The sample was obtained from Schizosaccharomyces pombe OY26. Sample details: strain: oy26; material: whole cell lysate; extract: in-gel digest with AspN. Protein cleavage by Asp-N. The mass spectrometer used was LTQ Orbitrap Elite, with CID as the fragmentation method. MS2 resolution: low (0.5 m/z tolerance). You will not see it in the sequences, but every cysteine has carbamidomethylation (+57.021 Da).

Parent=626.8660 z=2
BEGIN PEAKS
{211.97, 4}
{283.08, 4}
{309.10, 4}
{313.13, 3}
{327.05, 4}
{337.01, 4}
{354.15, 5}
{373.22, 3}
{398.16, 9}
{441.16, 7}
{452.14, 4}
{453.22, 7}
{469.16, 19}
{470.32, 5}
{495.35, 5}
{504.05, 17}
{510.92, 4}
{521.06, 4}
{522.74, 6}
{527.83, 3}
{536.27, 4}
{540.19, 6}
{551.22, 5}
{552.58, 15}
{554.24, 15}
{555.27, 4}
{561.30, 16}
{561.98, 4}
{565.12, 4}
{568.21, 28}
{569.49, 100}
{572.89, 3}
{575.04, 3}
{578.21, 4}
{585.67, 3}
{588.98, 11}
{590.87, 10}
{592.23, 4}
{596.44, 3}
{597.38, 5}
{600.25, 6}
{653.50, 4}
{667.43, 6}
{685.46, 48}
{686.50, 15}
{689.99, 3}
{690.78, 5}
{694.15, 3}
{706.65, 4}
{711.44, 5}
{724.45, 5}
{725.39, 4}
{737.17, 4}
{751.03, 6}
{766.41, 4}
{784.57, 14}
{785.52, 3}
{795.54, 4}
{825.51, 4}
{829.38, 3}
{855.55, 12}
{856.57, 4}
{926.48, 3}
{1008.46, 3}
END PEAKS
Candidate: DPNAAVPSKKLL 99%
Modified residues: none; Formula: C56H97N15O17; Cleavages seen: 8 of 11; Taxon: Schizosaccharomyces pombe; Measured neutral mass: 1251.717 Da
Peak assignments: b3-H2O at 309.10, b3 at 327.05, y3 at 373.22, b4 at 398.16, a5 at 441.16, b5-NH3 at 452.14, b5 at 469.16, b5 iso1 at 470.32, b6-NH3 at 551.22, b11^2 at 561.30, b6 at 568.21, y11^2 at 569.49, y6-H2O at 667.43, y6 at 685.46, y6 iso1 at 686.50, y7-H2O at 766.41, y7 at 784.57, y7 iso1 at 785.52, y8 at 855.55, y8 iso1 at 856.57, b10 at 1008.46